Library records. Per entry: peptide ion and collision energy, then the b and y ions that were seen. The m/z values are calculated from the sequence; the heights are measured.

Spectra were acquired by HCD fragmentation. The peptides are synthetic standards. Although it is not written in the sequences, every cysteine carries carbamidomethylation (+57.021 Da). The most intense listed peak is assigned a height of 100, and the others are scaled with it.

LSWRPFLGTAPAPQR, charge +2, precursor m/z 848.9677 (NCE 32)
175.119 50 y(1)
201.123 7 b(2)
400.230 9 y(3)
543.304 35 b(4)
568.320 8 y(5)
639.357 9 y(6)
748.910 14 y(13)++
761.912 7 b(14)++
797.426 19 y(8)
910.510 9 y(9)
1058.578 10 b(9)
1129.615 22 b(10)
1154.632 100 y(11)
1297.705 28 b(12)
1522.817 14 b(14)

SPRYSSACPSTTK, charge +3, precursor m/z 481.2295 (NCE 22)
147.113 1 y(1)
267.150 18 y(5)++
296.148 2 b(5)++
339.664 3 b(6)++
347.165 17 y(6)++
349.208 1 y(3)
375.182 17 b(7)++
382.684 1 y(7)++
436.240 4 y(4)
455.198 18 b(8)++
504.257 1 b(4)
533.293 100 y(5)
591.289 7 b(5)
597.764 1 b(11)++
629.298 1 y(11)++
678.321 9 b(6)
693.324 22 y(6)
749.358 39 b(7)
764.361 6 y(7)
909.388 8 b(8)

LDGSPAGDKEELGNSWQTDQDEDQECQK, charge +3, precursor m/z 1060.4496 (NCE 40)
147.113 17 y(1)
229.118 82 b(2)
275.171 26 y(2)
286.140 46 b(3)
373.172 16 b(4)
435.202 100 y(3)
550.249 4 b(11)++
564.245 46 y(4)
598.283 16 b(7)
692.303 36 y(5)
713.310 6 b(8)
807.330 32 y(6)
841.405 17 b(9)
936.373 26 y(7)
970.448 7 b(10)
1051.400 21 y(8)
1099.490 19 b(11)
1179.458 8 y(9)
1212.574 6 b(12)
1269.596 6 b(13)
1294.485 11 y(10)
1383.639 5 b(14)
1395.533 15 y(11)
1470.671 4 b(15)

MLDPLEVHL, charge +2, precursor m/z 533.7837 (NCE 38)
132.102 1 y(1)
245.132 19 b(2)
269.161 100 y(2)
354.208 17 y(6)++
360.159 11 b(3)
368.229 24 y(3)
411.721 1 y(7)++
457.212 1 b(4)
497.272 17 y(4)
610.356 12 y(5)
707.409 37 y(6)
822.436 9 y(7)
935.520 3 y(8)

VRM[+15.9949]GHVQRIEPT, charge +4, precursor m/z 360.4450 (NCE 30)
120.066 15 y(1)
202.110 1 b(3)++
217.118 14 y(2)
256.177 6 b(2)
299.150 30 b(5)++
327.512 73 b(8)+++
348.684 6 b(6)++
365.206 21 b(9)+++
403.212 4 b(3)
408.221 100 b(10)+++
440.572 4 b(11)+++
460.234 5 b(4)
490.764 23 b(8)++
547.306 3 b(9)++
597.293 20 b(5)
611.827 5 b(10)++

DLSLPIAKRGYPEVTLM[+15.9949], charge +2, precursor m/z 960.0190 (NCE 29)
166.053 54 y(1)
229.118 34 b(2)
279.137 42 y(2)
316.150 100 b(3)
380.185 29 y(3)
429.234 11 b(4)
479.253 10 y(4)
526.287 8 b(5)
607.848 2 b(11)++
639.371 3 b(6)
656.375 4 b(12)++
705.349 46 y(6)
710.408 4 b(7)
720.896 16 b(13)++
745.905 93 y(13)++
770.430 32 b(14)++
802.447 19 y(14)++
820.954 45 b(15)++
845.963 22 y(15)++
877.496 64 b(16)++
902.505 37 y(16)++
925.434 4 y(8)
994.604 11 b(9)
1051.626 2 b(10)
1081.535 9 y(9)
1209.630 9 y(10)
1214.689 37 b(11)
1280.667 11 y(11)
1311.742 3 b(12)
1393.751 3 y(12)
1440.785 7 b(13)
1490.804 27 y(13)
1539.853 6 b(14)

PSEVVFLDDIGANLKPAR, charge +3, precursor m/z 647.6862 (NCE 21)
175.119 19 y(1)
185.092 16 b(2)
314.135 15 b(3)
343.209 17 y(3)
413.203 34 b(4)
470.290 18 y(9)++
512.271 23 b(5)
585.317 16 y(11)++
715.394 100 y(13)++
764.928 83 y(14)++
814.462 41 y(15)++
826.489 18 y(8)
878.983 58 y(16)++
922.499 32 y(17)++

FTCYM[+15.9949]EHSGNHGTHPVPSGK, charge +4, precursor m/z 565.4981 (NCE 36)
147.113 19 y(1)
204.134 20 y(2)
249.123 12 b(2)
291.166 15 y(3)
292.674 3 y(6)++
361.203 7 y(7)++
388.219 100 y(4)
471.232 3 y(14)+++
487.287 4 y(5)
508.767 3 y(10)++
565.789 13 y(11)++
584.340 34 y(6)
617.613 5 y(17)+++
637.815 7 y(13)++
670.956 4 y(18)+++
706.345 11 y(14)++
721.399 4 y(7)
770.866 7 y(15)++
844.384 6 y(16)++
879.468 7 y(9)
925.916 3 y(17)++

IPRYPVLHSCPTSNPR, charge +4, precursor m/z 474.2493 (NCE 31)
175.119 53 y(1)
211.144 15 b(2)
272.172 56 y(2)
314.184 8 b(5)++
336.177 11 y(6)++
386.215 26 y(3)
473.247 100 y(4)
488.790 15 b(8)++
528.238 13 y(9)++
530.309 18 b(4)
532.306 18 b(9)++
561.951 6 y(14)+++
574.294 22 y(5)
594.302 79 y(15)+++
612.321 52 b(10)++
671.347 47 y(6)
682.841 6 y(12)++
726.430 39 b(6)
764.372 10 y(13)++
831.378 12 y(7)
839.514 16 b(7)
918.410 16 y(8)

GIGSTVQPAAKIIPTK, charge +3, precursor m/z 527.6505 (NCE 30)
147.113 8 y(1)
171.113 35 b(2)
228.134 18 b(3)
248.160 3 y(2)
315.166 2 b(4)
345.213 43 y(3)
385.760 1 y(7)++
416.214 2 b(5)
421.279 1 y(8)++
458.297 8 y(4)
469.805 26 y(9)++
533.835 9 y(10)++
571.381 4 y(5)
583.369 11 y(11)++
633.893 15 y(12)++
677.409 13 y(13)++
699.476 5 y(6)
705.919 82 y(14)++
770.513 6 y(7)
841.551 4 y(8)
938.603 100 y(9)
1066.662 27 y(10)
1165.730 3 y(11)